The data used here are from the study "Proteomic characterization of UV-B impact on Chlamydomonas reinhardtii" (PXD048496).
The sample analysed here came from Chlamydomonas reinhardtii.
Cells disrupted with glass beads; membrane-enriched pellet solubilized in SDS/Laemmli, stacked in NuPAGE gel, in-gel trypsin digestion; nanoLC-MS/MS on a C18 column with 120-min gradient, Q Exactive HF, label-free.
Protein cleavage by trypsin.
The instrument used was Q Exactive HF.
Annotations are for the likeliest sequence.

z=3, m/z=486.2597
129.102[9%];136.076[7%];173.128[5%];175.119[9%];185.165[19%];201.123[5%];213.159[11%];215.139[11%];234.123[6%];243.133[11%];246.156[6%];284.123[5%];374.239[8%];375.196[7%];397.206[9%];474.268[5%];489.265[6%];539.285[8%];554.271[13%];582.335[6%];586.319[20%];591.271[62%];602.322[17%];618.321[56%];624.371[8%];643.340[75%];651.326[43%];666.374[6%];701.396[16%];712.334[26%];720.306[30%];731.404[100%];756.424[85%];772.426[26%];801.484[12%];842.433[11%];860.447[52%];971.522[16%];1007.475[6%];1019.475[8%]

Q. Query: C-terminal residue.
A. R, that is, arginine.

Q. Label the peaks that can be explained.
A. 175.12 is y1+, 246.16 is y2+, 375.20 is y3+, 591.27 is y5+, 624.37 is b6+, 720.31 is y6+, 1019.48 is y9+

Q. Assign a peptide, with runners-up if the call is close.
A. VKLPADLESEEAR (0.99)

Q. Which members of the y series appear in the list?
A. y1, y2, y3, y5, y6 and y9.

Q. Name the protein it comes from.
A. Lysine--tRNA ligase (CHLRE_03g160500v5, A8J7C8), residues 414 to 426.